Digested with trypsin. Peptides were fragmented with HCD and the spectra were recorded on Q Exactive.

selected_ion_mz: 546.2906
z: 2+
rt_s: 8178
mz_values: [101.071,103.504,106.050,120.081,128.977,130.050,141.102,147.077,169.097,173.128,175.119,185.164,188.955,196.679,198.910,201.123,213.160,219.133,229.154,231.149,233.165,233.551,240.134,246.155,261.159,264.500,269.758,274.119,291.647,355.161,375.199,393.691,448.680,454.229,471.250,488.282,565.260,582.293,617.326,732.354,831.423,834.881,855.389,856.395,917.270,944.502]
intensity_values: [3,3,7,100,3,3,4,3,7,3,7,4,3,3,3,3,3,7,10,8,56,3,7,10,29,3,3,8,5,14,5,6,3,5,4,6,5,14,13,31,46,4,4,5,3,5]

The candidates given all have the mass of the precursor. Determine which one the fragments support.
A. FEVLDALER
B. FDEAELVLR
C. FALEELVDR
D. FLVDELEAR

D = FLVDELEAR. Matches among the b and y ions: 3 for A, 2 for B, 2 for C and 9 for D.

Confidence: confident, 99%
What each peak is: imm F (120.081), y1 (175.119), internal-LV-28 (185.164), internal-LV (213.160), a2 (233.165), y2 (246.155), b2 (261.159), y3 (375.199), y4-17 (471.250), y4 (488.282), y5 (617.326), y6 (732.354), y7 (831.423), y8 (944.502)